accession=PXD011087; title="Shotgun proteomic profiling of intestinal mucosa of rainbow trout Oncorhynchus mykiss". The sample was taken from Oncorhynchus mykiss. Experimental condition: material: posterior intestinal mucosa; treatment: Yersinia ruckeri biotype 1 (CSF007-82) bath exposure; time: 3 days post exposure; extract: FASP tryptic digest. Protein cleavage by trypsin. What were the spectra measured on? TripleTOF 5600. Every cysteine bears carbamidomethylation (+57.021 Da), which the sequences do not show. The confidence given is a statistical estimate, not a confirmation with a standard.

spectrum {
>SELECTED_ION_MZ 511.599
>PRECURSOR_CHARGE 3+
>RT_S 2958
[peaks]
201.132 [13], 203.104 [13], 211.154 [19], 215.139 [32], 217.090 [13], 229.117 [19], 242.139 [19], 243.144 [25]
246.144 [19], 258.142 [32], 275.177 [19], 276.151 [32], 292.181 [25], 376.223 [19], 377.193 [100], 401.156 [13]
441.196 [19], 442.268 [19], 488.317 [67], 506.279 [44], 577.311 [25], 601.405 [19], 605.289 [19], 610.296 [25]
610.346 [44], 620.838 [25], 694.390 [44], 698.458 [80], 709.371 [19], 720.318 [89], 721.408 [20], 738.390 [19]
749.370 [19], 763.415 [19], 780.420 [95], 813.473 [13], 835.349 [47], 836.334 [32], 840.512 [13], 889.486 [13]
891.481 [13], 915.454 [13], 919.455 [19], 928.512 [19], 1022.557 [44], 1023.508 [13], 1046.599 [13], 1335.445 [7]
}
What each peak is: 229.117 = b4-NH3++, 258.142 = y2-H2O, 276.151 = y2, 292.181 = a2, 377.193 = b3, 488.317 = y4, 601.405 = y5, 605.289 = b5, 698.458 = y6, 720.318 = b6, 813.473 = y7, 835.349 = b7, 928.512 = y8
Leading candidate: RYGPMDDPIVIEK, probability 99%
Elemental formula: C68H109N17O21S
Residues the ladder does not order: R1-G3, P4-M5, V10-I11, E12-K13